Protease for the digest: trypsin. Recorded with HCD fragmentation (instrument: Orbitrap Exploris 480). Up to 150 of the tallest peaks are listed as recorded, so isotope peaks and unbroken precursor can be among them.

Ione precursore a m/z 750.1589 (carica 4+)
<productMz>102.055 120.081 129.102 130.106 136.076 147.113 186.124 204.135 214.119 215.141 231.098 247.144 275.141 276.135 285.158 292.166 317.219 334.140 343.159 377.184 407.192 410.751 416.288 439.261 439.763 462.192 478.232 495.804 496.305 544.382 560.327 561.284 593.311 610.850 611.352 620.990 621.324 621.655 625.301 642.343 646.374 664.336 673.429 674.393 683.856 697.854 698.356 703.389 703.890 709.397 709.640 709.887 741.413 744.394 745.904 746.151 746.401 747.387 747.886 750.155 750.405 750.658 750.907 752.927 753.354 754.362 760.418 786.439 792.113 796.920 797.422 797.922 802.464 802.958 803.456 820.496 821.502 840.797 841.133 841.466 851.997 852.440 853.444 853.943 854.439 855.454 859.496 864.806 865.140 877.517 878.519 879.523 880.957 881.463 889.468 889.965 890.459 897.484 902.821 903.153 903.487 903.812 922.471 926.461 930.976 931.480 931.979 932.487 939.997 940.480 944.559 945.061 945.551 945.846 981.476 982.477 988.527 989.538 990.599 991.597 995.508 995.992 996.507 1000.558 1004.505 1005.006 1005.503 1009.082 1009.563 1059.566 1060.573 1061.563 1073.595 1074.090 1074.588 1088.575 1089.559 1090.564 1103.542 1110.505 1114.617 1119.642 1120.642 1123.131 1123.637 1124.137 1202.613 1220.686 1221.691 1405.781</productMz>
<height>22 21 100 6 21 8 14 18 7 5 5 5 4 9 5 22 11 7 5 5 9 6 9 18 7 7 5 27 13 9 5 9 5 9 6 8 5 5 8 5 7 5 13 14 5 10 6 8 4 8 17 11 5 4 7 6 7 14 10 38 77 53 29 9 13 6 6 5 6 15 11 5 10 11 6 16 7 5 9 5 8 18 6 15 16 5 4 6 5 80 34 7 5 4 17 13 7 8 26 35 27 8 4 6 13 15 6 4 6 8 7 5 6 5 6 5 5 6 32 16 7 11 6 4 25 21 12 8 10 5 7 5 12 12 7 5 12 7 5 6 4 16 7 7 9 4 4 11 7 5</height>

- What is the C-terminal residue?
  Lysine (K).

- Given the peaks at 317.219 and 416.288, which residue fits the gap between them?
  Peak-to-peak difference 99.069; matches valine (V), residue mass 99.068.

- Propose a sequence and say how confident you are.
  YKDAFQVEEGKVVVNATEIGFEKVLGK, probability 99%

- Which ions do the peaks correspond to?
  102.055 immonium E
120.081 immonium F
129.102 y1-H2O
130.106 y1-H2O isotope
136.076 immonium Y
147.113 y1
186.124 y2-H2O
204.135 y2
214.119 internal-VN
231.098 internal-TE
275.141 b2-NH3
276.135 internal-FQ
285.158 internal-VNA
292.166 b2
317.219 y3
334.140 internal-DAF
377.184 b6++
407.192 b3
410.751 y7++
416.288 y4
439.261 y8++
439.763 y8++ isotope
478.232 b4
495.804 y9++
496.305 y9++ isotope
544.382 y5
560.327 y10++
593.311 b16+++
610.850 y11++
611.352 y11++ isotope
625.301 b5
646.374 y12++
673.429 y6
697.854 b12++
698.356 b12++ isotope
703.389 y13++
703.890 y13++ isotope
745.904 parent-NH3++++
746.151 parent-NH3++++ isotope
746.401 parent-NH3++++ 2nd isotope
747.387 b13++
747.886 b13++ isotope
750.155 parent++++
750.405 parent++++ isotope
750.658 parent++++ 2nd isotope
750.907 parent++++ 3rd isotope
752.927 y14++
753.354 b6
754.362 b6 isotope
796.920 b14++
797.422 b14++ isotope
797.922 b14++ 2nd isotope
802.464 y15++
802.958 y15++ isotope
803.456 y15++ 2nd isotope
820.496 y7
821.502 y7 isotope
851.997 y16++
852.440 b7
853.444 b7 isotope
853.943 b15++
854.439 b15++ isotope
859.496 y8-H2O
877.517 y8
878.519 y8 isotope
879.523 y8 2nd isotope
880.957 b16-NH3++
881.463 b16-NH3++ isotope
889.468 b16++
889.965 b16++ isotope
890.459 b16++ 2nd isotope
902.821 y25+++
903.153 y25+++ isotope
903.487 y25+++ 2nd isotope
930.976 b17-H2O++
931.480 b17-H2O++ isotope
931.979 b17-H2O++ 2nd isotope
932.487 b17-H2O++ 3rd isotope
939.997 b17++
944.559 y18++
945.061 y18++ isotope
981.476 b8
982.477 b8 isotope
990.599 y9
991.597 y9 isotope
995.508 b18-H2O++
995.992 b18-NH3++
1000.558 y19-NH3++
1004.505 b18++
1005.006 b18++ isotope
1005.503 b18++ 2nd isotope
1009.082 y19++
1073.595 y20++
1074.090 y20++ isotope
1074.588 y20++ 2nd isotope
1089.559 b20++
1110.505 b9
1114.617 y21-NH3++
1119.642 y10
1120.642 y10 isotope
1123.131 y21++
1123.637 y21++ isotope
1124.137 y21++ 2nd isotope
1220.686 y11
1221.691 y11 isotope
1405.781 y13

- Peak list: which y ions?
  y1, y2, y3, y4, y5, y6, y7, y8, y9, y10, y11, y12, y13, y14, y15, y16, y18, y19, y20, y21 and y25.

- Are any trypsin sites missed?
  3, namely after K2, K11 and K23.

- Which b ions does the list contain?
  b2, b3, b4, b5, b6, b7, b8, b9, b12, b13, b14, b15, b16, b17, b18 and b20.

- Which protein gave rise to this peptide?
  Large ribosomal subunit protein uL15 (rpl15, Q6LXD1, Methanococcus maripaludis), residues 85 to 111.